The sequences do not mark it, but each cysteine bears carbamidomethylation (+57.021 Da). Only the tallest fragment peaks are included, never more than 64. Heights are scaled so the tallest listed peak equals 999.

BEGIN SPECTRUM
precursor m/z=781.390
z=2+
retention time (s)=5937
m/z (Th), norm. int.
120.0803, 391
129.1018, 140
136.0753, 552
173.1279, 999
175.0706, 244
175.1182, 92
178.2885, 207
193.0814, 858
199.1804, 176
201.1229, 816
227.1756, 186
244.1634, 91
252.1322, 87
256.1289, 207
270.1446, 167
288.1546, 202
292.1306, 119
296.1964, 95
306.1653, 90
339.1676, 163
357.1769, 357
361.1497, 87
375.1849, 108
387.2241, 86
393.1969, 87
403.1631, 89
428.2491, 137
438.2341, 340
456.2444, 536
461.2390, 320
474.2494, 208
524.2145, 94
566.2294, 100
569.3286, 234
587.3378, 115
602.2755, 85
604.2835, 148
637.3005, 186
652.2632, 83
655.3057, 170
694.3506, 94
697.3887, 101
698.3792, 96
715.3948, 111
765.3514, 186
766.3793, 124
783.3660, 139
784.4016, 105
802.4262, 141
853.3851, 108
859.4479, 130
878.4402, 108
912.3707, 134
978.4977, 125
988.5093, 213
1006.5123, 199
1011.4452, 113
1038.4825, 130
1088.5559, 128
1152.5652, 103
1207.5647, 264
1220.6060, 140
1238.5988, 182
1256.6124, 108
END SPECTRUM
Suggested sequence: TVSSVLQSGFYSLSS
Reliability: 0.99
PTMs: none
Bond coverage: 12 of 14
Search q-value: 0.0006
Precursor neutral mass: 1560.765 Da
Order not shown by the fragments: T1-V2
Peak identities: 173.1279 = a2 | 193.0814 = y2 | 201.1229 = b2 | 136.0753 = imm Y | 456.2444 = b5-H2O | 120.0803 = imm F | 357.1769 = b4-H2O | 175.0706 = y2-H2O | 569.3286 = b6-H2O | 988.5093 = b10-H2O | 474.2494 = b5 | 288.1546 = b3 | 1006.5123 = b10 | 1238.5988 = b12-H2O | 270.1446 = b3-H2O | 802.4262 = b8 | 428.2491 = internal SVLQ | 859.4479 = b9 | 292.1306 = internal SGF | 587.3378 = b6 | 715.3948 = b7 | 1256.6124 = b12 | 375.1849 = b4 | 697.3887 = b7-H2O | 306.1653 = y3 | 393.1969 = y4 | 387.2241 = internal SSVL

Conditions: Species sampled: Homo sapiens. Conditions of this sample: strain: IM-9; material: cells; genotype: overexpression of HA-PTTG1; treatment: anti-HA immunoprecipitation (bait HA-PTTG1); extract: anti-HA agarose immunoprecipitate, SDS-PAGE gel bands. The digesting enzyme was trypsin. Peptides were fragmented with HCD and the spectra were recorded on LTQ Orbitrap.